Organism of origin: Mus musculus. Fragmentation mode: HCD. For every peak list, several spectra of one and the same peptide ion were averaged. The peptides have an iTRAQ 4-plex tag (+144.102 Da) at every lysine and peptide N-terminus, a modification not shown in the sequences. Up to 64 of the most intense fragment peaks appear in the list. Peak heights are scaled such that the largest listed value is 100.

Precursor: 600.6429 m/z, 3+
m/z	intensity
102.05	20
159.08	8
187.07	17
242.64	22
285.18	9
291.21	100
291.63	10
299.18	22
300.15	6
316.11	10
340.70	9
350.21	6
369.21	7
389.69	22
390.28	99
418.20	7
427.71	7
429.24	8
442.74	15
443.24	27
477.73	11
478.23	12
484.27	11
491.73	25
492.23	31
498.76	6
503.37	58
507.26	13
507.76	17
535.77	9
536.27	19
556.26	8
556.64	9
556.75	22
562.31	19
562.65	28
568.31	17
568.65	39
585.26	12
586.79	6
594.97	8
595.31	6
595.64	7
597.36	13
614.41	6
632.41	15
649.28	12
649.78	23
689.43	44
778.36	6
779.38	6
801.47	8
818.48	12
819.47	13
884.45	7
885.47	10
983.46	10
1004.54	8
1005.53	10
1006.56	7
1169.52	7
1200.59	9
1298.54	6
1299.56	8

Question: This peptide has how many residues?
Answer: 13 residues in total.

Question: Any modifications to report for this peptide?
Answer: Modified: yes (phosphorylation on S3).

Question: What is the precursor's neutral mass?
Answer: In daltons, 1798.907, from (m/z − 1.00728) × 3.

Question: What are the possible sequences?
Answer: RNS(ph)LTGEEGELVK, secure, 99%

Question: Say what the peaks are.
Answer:
102.05: imm E
159.08: int TG
187.07: int GE
242.64: b3-H3PO4++
291.21: y1
291.63: b3++
299.18: b4-H3PO4++
300.15: int GEL
316.11: int GEE
389.69: b5-H2O++
390.28: y2
418.20: b6-H2O++
442.74: b7-H3PO4++
484.27: b3-H3PO4
491.73: b7++
492.23: b7++ M+1
503.37: y3
507.26: b8-H3PO4++
507.76: b8-H3PO4++ M+1
535.77: b9-H3PO4++
594.97: precursor-NH3+++
595.31: precursor-NH3+++ M+1
595.64: precursor-NH3+++ M+2
597.36: b4-H3PO4
614.41: y4-H2O
632.41: y4
649.28: b10++
689.43: y5
778.36: b5-H2O
779.38: b5-H2O M+1
818.48: y6
1004.54: y8
1005.53: y8 M+1